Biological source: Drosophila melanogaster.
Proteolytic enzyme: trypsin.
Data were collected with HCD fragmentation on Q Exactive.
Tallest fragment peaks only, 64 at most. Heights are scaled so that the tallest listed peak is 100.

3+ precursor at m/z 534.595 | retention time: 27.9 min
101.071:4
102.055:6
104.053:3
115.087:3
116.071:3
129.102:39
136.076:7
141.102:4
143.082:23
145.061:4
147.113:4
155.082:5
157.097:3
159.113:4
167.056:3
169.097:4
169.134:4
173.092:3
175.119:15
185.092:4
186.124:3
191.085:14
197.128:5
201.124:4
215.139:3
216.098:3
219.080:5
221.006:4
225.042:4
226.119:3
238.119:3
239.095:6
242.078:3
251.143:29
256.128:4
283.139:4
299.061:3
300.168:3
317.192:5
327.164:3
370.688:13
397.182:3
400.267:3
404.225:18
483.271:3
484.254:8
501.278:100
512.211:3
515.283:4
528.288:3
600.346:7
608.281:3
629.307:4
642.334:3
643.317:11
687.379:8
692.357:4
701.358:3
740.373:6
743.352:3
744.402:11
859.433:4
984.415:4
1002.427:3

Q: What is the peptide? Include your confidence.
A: {"SMKPANNN[Deamidated]GSVPSAAR": "99%"}

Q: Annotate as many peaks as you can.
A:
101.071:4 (unassigned)
102.055:6 (unassigned)
104.053:3 (imm. M)
115.087:3 (internal AA-28)
116.071:3 (unassigned)
129.102:39 (unassigned)
136.076:7 (unassigned)
141.102:4 (internal PA-28)
143.082:23 (internal AA)
145.061:4 (internal GS)
147.113:4 (unassigned)
155.082:5 (unassigned)
157.097:3 (internal PS-28)
159.113:4 (unassigned)
167.056:3 (unassigned)
169.097:4 (internal PA)
169.134:4 (internal VP-28)
173.092:3 (unassigned)
175.119:15 (y1)
185.092:4 (internal PS)
186.124:3 (unassigned)
191.085:14 (a2)
197.128:5 (internal VP)
201.124:4 (unassigned)
215.139:3 (unassigned)
216.098:3 (unassigned)
219.080:5 (b2)
221.006:4 (unassigned)
225.042:4 (unassigned)
226.119:3 (unassigned)
238.119:3 (internal PSA-18)
239.095:6 (unassigned)
242.078:3 (unassigned)
251.143:29 (y5(2+))
256.128:4 (internal PSA)
283.139:4 (internal PAN)
299.061:3 (unassigned)
300.168:3 (y3-17)
317.192:5 (y3)
327.164:3 (internal PSAA)
370.688:13 (unassigned)
397.182:3 (internal PANN)
400.267:3 (unassigned)
404.225:18 (y4)
483.271:3 (y5-18)
484.254:8 (y5-17)
501.278:100 (y5)
512.211:3 (internal PANNN[Deamidated])
515.283:4 (unassigned)
528.288:3 (unassigned)
600.346:7 (y6)
608.281:3 (unassigned)
629.307:4 (b6)
642.334:3 (unassigned)
643.317:11 (unassigned)
687.379:8 (y7)
692.357:4 (y14(2+))
701.358:3 (unassigned)
740.373:6 (unassigned)
743.352:3 (b7)
744.402:11 (y8)
859.433:4 (y9)
984.415:4 (b10-18)
1002.427:3 (b10)